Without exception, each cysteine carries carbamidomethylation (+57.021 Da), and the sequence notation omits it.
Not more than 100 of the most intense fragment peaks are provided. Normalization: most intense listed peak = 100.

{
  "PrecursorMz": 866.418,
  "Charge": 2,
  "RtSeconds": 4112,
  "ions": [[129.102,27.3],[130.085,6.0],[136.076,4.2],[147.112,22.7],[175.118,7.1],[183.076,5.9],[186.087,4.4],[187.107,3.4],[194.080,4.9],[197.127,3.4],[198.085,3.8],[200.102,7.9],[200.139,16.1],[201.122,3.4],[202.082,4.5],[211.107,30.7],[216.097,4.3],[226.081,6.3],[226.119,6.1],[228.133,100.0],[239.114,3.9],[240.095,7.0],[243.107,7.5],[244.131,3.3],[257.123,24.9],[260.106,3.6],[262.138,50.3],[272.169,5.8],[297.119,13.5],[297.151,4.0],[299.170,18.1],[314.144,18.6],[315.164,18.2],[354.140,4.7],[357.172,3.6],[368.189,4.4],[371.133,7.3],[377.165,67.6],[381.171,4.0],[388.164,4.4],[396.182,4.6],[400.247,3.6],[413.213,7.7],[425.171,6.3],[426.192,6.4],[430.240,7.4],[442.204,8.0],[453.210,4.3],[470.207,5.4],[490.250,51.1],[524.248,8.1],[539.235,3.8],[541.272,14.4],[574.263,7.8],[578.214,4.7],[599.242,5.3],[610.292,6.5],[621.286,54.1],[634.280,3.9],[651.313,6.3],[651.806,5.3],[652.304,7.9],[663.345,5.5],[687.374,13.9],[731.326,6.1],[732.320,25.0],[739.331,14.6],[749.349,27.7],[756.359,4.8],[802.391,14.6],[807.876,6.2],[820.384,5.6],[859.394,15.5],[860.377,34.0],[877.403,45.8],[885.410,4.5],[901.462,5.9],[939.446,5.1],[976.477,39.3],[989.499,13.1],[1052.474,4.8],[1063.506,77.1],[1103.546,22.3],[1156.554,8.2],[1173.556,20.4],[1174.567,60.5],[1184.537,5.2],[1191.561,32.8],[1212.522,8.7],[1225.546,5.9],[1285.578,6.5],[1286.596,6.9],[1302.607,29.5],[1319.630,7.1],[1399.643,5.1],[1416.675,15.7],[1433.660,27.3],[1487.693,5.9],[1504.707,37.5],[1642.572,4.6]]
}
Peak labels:
228.133  b2
1063.506  y9
377.165  y3
621.286  y5
490.250  y4
262.138  y2
877.403  y7
976.477  y8
1504.707  y13
860.377  y7-NH3
1191.561  y10
211.107  b2-NH3
1302.607  y11-NH3
749.349  y6
129.102  y1-H2O
1433.660  y12
732.320  y6-NH3
257.123  int. QQ
147.112  y1
1173.556  y10-H2O
314.144  int. QAN
315.164  int. QSV
299.170  b3
200.139  a2
859.394  y7-H2O
739.331  b7-NH3
541.272  b5
524.248  b5-NH3
442.204  int. QANQ
652.304  b6-NH3
200.102  int. QA
413.213  b4
243.107  int. NQ
1319.630  y11
651.313  b6-H2O
807.876  y14-H2O(2+)
731.326  y6-H2O
130.085  y1-NH3
1487.693  y13-NH3
1225.546  b11-NH3
651.806  y11-NH3(2+)
756.359  b7
396.182  b4-NH3
186.087  int. AN
388.164  int. QQM
216.097  int. QS
198.085  int. QS-H2O
260.106  int. QM
187.107  int. SV
244.131  y2-H2O
Call: VQANQQSVQQMIDDK
ID confidence: high, 99%
PTMs: none
Elemental formula: C70H118N22O27S
Matched intensity: 74%
Bond coverage: 13 of 14
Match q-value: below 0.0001
Precursor neutral mass: 1730.821 Da

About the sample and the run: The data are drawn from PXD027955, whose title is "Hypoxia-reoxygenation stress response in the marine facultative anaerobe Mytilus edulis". Organism of origin: Mytilus edulis. Recorded for this sample: material: digestive gland mitochondria; extract: phosphoprotein enrichment; treatment: hypoxia-reoxygenation (10 min anoxia, 15 min reoxygenation). Enzyme used for proteolysis: trypsin. Instrument for these spectra: Q Exactive.